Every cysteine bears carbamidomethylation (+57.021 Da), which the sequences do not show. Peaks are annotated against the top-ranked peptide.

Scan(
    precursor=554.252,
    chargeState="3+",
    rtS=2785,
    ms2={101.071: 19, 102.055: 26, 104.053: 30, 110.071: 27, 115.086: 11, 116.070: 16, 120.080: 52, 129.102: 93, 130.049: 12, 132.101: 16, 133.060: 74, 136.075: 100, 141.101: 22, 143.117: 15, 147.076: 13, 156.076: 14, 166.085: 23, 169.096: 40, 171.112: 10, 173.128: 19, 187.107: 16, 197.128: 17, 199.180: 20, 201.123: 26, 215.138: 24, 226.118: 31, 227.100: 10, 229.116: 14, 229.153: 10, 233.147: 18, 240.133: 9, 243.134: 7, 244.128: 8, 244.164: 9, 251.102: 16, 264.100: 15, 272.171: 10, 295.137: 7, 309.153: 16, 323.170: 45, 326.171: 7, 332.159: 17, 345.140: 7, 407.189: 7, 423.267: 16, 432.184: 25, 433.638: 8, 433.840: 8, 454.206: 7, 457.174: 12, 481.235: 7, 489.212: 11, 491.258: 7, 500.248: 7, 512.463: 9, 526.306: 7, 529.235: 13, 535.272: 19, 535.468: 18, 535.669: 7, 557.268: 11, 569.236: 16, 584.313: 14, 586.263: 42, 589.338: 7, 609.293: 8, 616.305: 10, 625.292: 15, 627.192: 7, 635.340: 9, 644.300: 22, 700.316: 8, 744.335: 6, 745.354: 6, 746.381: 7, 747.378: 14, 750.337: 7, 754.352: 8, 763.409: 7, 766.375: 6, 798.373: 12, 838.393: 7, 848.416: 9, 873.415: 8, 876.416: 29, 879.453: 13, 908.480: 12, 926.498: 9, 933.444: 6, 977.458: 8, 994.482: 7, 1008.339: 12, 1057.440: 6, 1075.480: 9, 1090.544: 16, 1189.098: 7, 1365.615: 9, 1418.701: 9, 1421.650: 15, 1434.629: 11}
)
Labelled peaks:
ion	m/z
y1	133.060
y2	264.100
y4	489.212
y5	586.263
b2	169.096
b3	332.159
b5	500.248
b6	557.268
b7	644.300
b9	798.373
b11	1075.480
y5-NH3	569.236
a2	141.101
a7	616.305
internal PAG	226.118
internal NPP	309.153
internal PPQ	323.170
internal PGYN	432.184
internal PGYNP	529.235
imm Q	101.071
imm M	104.053
imm Y	136.075
Assignment: PAYPAGSPGYNPPQMN (near certain, 99%)
Modified residues: none
Monoisotopic mass: 1659.7351 Da
Explained intensity: 36%
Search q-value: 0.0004
Source protein: Galectin-4 (Lgals4, Q8K419)
Species: Mus musculus
Measured neutral mass: 1659.734 Da

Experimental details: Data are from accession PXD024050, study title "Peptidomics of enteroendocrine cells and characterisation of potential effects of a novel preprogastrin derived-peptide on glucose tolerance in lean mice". Organism of origin: Mus musculus. Digestion: none; peptides measured without protease treatment. Note that the instrument was Q Exactive.